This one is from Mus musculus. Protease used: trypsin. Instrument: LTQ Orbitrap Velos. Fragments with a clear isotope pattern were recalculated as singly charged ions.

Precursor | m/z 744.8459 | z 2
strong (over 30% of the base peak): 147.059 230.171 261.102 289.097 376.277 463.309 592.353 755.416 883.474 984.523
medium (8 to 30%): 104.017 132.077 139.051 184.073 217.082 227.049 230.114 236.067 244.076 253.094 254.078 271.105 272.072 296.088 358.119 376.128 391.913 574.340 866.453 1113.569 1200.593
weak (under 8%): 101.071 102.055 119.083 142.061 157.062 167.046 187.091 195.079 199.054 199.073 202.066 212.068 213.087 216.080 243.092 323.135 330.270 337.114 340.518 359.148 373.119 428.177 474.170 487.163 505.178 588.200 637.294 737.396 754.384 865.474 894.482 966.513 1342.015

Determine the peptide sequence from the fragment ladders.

Precursor record: m/z 744.8459 | charge 2+ | neutral mass 1487.677 Da.

Stepping through the y ions from the C-terminus, beginning from water plus a proton (19.018):
y1 376.277: +357.259 = K(+229.16)
y2 463.309: +87.032 = S
y3 592.353: +129.044 = E
y4 755.416: +163.063 = Y
y5 883.474: +128.058 = Q
y6 984.523: +101.049 = T
y7 1113.569: +129.046 = E
y8 1200.593: +87.024 = S
Between the last y ion and the whole peptide (MH+): 288.09 = a gap that could be C(+71.04) + N

b-ion series, N-terminus onward, starting at 1.007 (a proton):
b2 289.097: +288.090 = a gap that could be C(+71.04) + N
b3 376.128: +87.031 = S

These steps get as far as <gap 288.090>SETQYESK[TMT6plex], leaving the gaps open.

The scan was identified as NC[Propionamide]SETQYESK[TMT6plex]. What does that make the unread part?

The gap of 288.090 is NC[Propionamide], calculated 288.089.
Peptide mass: 1487.677 Da (calculated).

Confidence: very high
What each peak is:
| m/z | ion |
|---|---|
| 101.071 | immonium Q |
| 102.055 | immonium E |
| 199.073 | int SE-H2O |
| 217.082 | int SE |
| 230.114 | int TQ |
| 230.171 | cleaved tag |
| 261.102 | a2 |
| 272.072 | b2-NH3 |
| 289.097 | b2 |
| 358.119 | b3-H2O |
| 376.128 | b3 |
| 376.277 | y1 |
| 463.309 | y2 |
| 487.163 | b4-H2O |
| 574.340 | y3-H2O |
| 592.353 | y3 |
| 755.416 | y4 |
| 866.453 | y5-NH3 |
| 883.474 | y5 |
| 966.513 | y6-H2O |
| 984.523 | y6 |
| 1113.569 | y7 |
| 1200.593 | y8 |